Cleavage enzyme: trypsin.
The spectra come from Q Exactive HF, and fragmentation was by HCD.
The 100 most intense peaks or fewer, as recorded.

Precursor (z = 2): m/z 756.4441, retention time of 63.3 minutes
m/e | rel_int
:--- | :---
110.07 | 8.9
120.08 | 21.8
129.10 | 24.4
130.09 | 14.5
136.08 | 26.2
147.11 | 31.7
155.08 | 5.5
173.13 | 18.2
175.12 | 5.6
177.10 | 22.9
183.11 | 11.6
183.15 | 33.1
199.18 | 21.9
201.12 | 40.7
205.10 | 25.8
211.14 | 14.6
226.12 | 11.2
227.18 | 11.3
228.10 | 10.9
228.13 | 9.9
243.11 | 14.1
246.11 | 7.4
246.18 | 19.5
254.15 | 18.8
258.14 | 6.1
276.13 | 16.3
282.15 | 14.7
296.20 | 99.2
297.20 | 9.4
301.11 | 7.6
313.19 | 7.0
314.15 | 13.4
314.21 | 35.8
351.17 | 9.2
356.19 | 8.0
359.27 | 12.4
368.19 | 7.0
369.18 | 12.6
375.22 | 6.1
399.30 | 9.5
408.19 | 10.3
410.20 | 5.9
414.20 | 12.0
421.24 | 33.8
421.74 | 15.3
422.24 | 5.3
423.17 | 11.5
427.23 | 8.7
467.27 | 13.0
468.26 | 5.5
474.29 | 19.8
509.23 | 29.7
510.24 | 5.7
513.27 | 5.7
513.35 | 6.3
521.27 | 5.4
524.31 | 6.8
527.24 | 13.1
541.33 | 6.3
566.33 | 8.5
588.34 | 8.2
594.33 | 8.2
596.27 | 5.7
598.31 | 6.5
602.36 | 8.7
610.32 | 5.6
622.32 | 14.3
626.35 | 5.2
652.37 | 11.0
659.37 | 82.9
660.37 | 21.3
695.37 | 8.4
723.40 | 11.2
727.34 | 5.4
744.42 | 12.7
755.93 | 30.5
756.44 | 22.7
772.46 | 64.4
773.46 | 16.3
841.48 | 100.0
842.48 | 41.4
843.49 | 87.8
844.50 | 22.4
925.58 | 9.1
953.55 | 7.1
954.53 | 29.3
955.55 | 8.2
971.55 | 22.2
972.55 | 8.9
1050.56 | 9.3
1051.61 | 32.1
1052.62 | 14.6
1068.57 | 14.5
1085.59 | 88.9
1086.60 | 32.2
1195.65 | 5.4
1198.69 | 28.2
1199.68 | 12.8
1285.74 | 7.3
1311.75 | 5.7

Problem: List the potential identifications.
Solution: {"LSLLNQALGQDIVK": "firm"}

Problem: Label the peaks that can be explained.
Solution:
- y1, 147.11
- y2, 246.18
- y3, 359.27
- y4, 474.29
- y6, 659.37
- y7, 772.46
- y8, 843.49
- y9, 971.55
- y10, 1085.59
- y11, 1198.69
- y12, 1311.75
- b2, 201.12
- b3, 314.21
- b5, 541.33
- y1-18, 129.10
- y1-17, 130.09
- y9-18, 953.55
- y9-17, 954.53
- y10-17, 1068.57
- b2-18, 183.11
- b3-18, 296.20
- b5-17, 524.31
- b6-17, 652.37
- b7-17, 723.40
- a2, 173.13
- parent^2+, 756.44
- internal LL-28, 199.18
- internal LL, 227.18
- internal LN, 228.13
- internal NQ, 243.11
- internal GQD, 301.11
- internal QAL, 313.19
- internal NQA, 314.15
- internal LNQ, 356.19
- internal LGQD, 414.20
- internal LNQA, 427.23
- b3-18 isotope, 297.20
- y6 isotope, 660.37
- y7 isotope, 773.46
- y8 isotope, 844.50
- y9 isotope, 972.55
- y10 isotope, 1086.60
- y11 isotope, 1199.68